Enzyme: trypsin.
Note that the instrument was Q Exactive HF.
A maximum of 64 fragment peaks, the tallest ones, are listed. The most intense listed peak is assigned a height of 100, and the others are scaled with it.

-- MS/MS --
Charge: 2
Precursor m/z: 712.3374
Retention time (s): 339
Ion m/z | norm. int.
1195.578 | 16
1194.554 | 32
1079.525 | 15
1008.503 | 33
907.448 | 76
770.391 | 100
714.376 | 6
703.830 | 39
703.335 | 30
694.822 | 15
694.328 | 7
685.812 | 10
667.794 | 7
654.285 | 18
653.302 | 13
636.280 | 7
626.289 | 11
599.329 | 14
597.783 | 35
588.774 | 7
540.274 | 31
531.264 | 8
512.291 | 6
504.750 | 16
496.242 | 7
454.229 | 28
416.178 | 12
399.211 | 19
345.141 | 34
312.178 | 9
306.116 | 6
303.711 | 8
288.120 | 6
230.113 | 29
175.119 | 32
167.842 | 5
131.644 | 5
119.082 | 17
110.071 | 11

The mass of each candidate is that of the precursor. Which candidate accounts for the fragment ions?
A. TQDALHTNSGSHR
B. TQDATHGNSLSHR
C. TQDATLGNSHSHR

Best fit: B
Totals of matched b and y ions: 12 for A, 18 for B and 14 for C.

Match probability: 0.99
What each peak is: 175.119 -> y1, 312.178 -> y2, 399.211 -> y3, 512.291 -> y4, 599.329 -> y5, 770.391 -> y7, 907.448 -> y8, 454.229 -> y8^2, 1008.503 -> y9, 504.750 -> y9^2, 1079.525 -> y10, 540.274 -> y10^2, 1194.554 -> y11, 597.783 -> y11^2, 230.113 -> b2, 345.141 -> b3, 416.178 -> b4, 654.285 -> b6, 496.242 -> y9-17^2, 531.264 -> y10-18^2, 588.774 -> y11-18^2, 653.302 -> y12-17^2, 636.280 -> b6-18, 626.289 -> a6, 703.335 -> precursor-18^2, 703.830 -> precursor-17^2, 288.120 -> int. DAT, 110.071 -> Imm-H